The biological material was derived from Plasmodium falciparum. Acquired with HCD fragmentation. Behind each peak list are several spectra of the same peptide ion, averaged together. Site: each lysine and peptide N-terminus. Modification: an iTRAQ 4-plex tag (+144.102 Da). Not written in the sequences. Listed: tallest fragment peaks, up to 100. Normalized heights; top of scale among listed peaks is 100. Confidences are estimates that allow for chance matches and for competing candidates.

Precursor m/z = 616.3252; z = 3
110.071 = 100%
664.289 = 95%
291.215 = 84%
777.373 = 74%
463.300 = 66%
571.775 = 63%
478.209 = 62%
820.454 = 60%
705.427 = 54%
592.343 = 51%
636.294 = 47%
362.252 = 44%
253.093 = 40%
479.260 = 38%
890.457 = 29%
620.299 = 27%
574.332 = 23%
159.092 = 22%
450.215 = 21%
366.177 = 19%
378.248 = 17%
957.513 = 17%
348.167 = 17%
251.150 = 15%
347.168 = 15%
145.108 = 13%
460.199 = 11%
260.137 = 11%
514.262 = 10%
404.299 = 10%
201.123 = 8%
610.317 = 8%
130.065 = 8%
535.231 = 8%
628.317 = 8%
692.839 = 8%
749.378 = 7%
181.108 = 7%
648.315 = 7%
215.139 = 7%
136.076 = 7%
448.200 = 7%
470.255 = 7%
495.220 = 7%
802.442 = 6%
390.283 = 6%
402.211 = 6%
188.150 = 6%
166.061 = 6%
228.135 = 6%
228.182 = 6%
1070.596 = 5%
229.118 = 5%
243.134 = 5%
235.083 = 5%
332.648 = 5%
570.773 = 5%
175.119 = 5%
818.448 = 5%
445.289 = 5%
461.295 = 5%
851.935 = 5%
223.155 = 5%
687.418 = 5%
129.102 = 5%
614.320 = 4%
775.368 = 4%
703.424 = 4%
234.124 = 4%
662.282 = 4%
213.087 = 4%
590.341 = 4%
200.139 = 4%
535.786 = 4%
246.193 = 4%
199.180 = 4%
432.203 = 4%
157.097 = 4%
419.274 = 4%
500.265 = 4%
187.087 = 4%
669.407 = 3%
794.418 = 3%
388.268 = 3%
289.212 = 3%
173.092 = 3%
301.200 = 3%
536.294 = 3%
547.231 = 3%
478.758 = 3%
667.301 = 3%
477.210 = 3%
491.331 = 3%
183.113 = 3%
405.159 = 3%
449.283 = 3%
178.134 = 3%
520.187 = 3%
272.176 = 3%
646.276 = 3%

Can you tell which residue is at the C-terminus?
K = lysine.

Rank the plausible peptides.
DSMWILHDLETAK
Assignment confidence: 0.99
Other contenders: none found

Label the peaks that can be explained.
y1 (291.215) | y2 (362.252) | y3 (463.300) | y4 (592.343) | y5 (705.427) | y6 (820.454) | y7 (957.513) | y7^2 (479.260) | y8 (1070.596) | y12^2 (794.418) | b1 (260.137) | b2 (347.168) | b3 (478.209) | b4 (664.289) | b5 (777.373) | b6 (890.457) | b7^2 (514.262) | b8^2 (571.775) | b9^2 (628.317) | b10^2 (692.839) | y3-H2O (445.289) | y4-H2O (574.332) | y5-H2O (687.418) | y6-H2O (802.442) | y7-H2O^2 (470.255) | b3-H2O (460.199) | b4-H2O (646.276) | a3 (450.215) | a4 (636.294) | a5 (749.378) | precursor-H2O^3 (610.317) | TA internal (173.092) | DL-CO internal (201.123) | LE-CO internal (215.139) | LH-CO internal (223.155) | DL internal (229.118) | LE internal (243.134) | LH internal (251.150) | HD internal (253.093) | LHD internal (366.177) | SMW internal (405.159) | HDLE internal (495.220) | immonium H (110.071) | immonium W (159.092) | cleaved tag (145.108)

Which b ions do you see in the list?
b1, b2, b3, b4, b5, b6, b7, b8, b9 and b10.

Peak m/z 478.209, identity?
The ion at m/z 478.209 is b3, corresponding to the first 3 residues (DSM), charge 1+.

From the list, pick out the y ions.
y1, y2, y3, y4, y5, y6, y7, y8 and y12.